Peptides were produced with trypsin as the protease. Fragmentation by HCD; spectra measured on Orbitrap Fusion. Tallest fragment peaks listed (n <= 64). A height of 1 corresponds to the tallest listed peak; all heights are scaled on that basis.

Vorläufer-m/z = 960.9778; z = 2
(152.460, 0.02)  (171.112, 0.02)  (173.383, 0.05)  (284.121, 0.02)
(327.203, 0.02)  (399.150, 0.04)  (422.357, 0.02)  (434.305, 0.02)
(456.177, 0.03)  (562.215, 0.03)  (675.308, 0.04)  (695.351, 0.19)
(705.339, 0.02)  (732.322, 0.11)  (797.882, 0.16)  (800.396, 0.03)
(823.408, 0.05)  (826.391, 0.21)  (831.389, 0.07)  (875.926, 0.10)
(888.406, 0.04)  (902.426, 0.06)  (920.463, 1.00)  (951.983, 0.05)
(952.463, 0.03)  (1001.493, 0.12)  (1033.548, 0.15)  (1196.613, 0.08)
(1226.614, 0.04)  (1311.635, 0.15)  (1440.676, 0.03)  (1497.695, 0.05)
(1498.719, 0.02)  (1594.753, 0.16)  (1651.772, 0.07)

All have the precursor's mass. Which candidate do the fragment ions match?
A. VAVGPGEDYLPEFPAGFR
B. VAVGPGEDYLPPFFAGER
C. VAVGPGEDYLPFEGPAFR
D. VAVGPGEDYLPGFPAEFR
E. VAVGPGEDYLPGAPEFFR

Answer: E
Matches among the b and y ions: 16 for A, 16 for B, 16 for C, 16 for D and 18 for E.

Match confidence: firm, 99%
Peak annotations:
y5 695.351
y7 +GA 823.408
y8 +P 920.463
y9 +L 1033.548
y10 +Y 1196.613
y11 +D 1311.635
y12 +E 1440.676
y13 +G 1497.695
y14 +P 1594.753
y14²⁺ 797.882
y15 +G 1651.772
y15²⁺ 826.391
y16²⁺ +V 875.926
b2 +VA 171.112
b4 +VG 327.203
b9 888.406
b10 +L 1001.493
b13 +PGA 1226.614
prec-NH3²⁺ 952.463
internal-PGE 284.121
internal-PGED 399.150
internal-PGEDY 562.215